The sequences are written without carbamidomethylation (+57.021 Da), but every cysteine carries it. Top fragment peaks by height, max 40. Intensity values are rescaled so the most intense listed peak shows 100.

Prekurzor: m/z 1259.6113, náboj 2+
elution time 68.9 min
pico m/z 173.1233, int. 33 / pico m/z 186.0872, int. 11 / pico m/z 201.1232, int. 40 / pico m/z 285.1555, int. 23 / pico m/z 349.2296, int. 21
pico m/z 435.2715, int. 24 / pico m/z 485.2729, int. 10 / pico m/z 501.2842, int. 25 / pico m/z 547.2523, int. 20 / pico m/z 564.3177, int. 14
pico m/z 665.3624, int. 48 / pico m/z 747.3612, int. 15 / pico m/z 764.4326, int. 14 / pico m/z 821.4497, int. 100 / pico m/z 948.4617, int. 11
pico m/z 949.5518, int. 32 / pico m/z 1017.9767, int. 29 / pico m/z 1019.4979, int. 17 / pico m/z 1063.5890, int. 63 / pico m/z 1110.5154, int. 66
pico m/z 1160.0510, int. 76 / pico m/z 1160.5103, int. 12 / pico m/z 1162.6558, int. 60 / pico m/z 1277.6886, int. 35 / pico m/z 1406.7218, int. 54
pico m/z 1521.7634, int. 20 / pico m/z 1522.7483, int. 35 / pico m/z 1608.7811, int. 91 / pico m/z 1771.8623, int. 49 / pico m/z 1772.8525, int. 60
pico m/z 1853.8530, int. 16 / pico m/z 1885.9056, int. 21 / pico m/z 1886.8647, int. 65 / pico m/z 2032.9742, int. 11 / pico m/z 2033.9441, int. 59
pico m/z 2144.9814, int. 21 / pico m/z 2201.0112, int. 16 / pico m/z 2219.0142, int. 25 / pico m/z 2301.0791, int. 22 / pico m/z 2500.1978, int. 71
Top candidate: TVVGQFDYSDEDVNKGVTEFLR (99%)
Mods: none
Mass error: +2.3 ppm
From protein: glucokinase (SMACR_01265, A0A8S8ZXR2)
Location: 210-231
Neutral mass: 2517.208 Da
Order not shown by the fragments: T1-V2, G4-Q5, F20-R22
Peak labels: 435.2715 (y_3+) | 564.3177 (y_4+) | 665.3624 (y_5+) | 764.4326 (y_6+) | 821.4497 (y_7+) | 949.5518 (y_8+) | 1063.5890 (y_9+) | 1162.6558 (y_10+) | 1277.6886 (y_11+) | 1406.7218 (y_12+) | 1521.7634 (y_13+) | 1608.7811 (y_14+) | 1771.8623 (y_15+) | 1886.8647 (y_16+) | 2033.9441 (y_17+) | 2219.0142 (y_19+) | 201.1232 (b_2+) | 485.2729 (b_5+) | 747.3612 (b_7+) | 1853.8530 (b_17+) | 2144.9814 (y_18-NH3+) | 2201.0112 (y_19-H2O+) | 2301.0791 (y_20-NH3+) | 186.0872 (int(GQ)) | 285.1555 (int(VGQ)) | 1772.8525 (y_15+ 13C)

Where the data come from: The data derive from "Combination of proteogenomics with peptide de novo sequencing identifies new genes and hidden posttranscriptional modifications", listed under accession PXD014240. Organism: Sordaria macrospora. Conditions of this sample: strain: R19027 (wild type); genotype: wild type; genome: PRJNA391581; material: mycelium; time: 7 days; medium: BMM liquid medium; method: trypsin digestion, pH 8. Protein cleavage by trypsin.